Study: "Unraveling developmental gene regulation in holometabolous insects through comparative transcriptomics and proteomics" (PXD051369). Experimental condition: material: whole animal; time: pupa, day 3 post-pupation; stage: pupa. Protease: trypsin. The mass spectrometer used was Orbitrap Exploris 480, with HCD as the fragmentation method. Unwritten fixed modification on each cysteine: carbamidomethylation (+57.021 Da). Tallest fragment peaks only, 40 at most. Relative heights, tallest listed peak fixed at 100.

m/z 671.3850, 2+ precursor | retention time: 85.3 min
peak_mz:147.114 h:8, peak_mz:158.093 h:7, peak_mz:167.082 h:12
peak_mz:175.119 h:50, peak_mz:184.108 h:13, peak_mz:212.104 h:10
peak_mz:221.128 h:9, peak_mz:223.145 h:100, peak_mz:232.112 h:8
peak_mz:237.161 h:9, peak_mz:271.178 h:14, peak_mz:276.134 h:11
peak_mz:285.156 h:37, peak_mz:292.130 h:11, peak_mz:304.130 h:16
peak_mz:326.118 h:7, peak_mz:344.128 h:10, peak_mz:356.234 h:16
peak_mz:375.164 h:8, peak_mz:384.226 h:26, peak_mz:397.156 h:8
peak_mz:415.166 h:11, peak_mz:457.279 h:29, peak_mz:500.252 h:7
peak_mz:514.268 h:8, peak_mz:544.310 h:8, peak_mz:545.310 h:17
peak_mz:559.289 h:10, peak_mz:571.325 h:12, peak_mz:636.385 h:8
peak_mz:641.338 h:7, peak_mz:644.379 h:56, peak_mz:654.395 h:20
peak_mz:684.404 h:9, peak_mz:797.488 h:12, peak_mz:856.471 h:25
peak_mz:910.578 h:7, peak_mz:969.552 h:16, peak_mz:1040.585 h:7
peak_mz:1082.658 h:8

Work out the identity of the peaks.
y1	147.114
y4	457.279
y5	571.325
y6	684.404
y7	797.488
y8	910.578
y10	1082.658
b3-NH3	344.128
b4-NH3	415.166
b6-NH3	641.338
a2	232.112

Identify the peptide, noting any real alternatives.
QMTALLINPNVK [near certain, 99%]

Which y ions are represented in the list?
y1, y4, y5, y6, y7, y8 and y10.

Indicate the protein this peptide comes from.
UDP-glucuronosyltransferase (UGT2, B5AU20), residues 120 to 131; it is shared, with other genes numbering 1.

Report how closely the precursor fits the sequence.
Theory gives m/z 671.3816; the error is then +5.1 ppm.

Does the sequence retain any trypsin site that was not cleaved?
Missed sites: 0.